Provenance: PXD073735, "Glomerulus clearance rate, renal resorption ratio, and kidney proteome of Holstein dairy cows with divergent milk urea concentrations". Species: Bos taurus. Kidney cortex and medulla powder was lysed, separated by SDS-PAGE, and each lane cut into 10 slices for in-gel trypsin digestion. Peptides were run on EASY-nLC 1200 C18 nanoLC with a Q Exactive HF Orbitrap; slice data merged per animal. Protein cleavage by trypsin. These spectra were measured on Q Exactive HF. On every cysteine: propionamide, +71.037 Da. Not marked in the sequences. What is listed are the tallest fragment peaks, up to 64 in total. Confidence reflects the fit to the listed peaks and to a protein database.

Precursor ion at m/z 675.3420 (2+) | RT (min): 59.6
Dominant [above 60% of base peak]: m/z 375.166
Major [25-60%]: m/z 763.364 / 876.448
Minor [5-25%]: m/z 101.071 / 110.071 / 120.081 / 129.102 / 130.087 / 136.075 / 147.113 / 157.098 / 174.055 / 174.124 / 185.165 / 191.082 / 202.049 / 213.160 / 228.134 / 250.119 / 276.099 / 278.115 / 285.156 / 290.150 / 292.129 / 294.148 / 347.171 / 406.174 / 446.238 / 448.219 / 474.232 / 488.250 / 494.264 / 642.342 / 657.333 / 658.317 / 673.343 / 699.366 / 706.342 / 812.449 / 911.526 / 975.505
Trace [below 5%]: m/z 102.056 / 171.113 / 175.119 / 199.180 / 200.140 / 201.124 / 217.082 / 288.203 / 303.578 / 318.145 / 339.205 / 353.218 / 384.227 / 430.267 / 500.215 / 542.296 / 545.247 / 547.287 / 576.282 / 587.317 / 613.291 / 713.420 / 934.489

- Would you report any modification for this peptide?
  Modified: yes (dioxidation on W3 and oxidation on M11).

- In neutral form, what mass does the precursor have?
  The value is 1348.669 Da, the product of (m/z − 1.00728) and 2.

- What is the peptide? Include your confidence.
  VGW[+31.9898]VLGPDSLM[+15.9949]K
Posterior probability: 0.90
Close rivals: none in contention

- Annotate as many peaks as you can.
  129.102 a2+, 130.087 y1-NH3+, 147.113 y1+, 157.098 b2+, 171.113 int LG, 185.165 int VL-CO, 201.124 int SL, 213.160 int VL, 276.099 int GW[+31.9898], 290.150 int W[+31.9898]V-CO, 294.148 y2+, 318.145 int W[+31.9898]V, 347.171 a3+, 375.166 b3+, 430.267 y4-CH4SO+, 446.238 a4+, 474.232 b4+, 488.250 int GW[+31.9898]VL, 494.264 y4+, 587.317 b5+, 642.342 y6-CH4SO+, 699.366 y7-CH4SO+, 706.342 y6+, 763.364 y7+, 812.449 y8-CH4SO+, 876.448 y8+, 975.505 y9+

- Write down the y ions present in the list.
  y1, y2, y4, y6, y7, y8 and y9.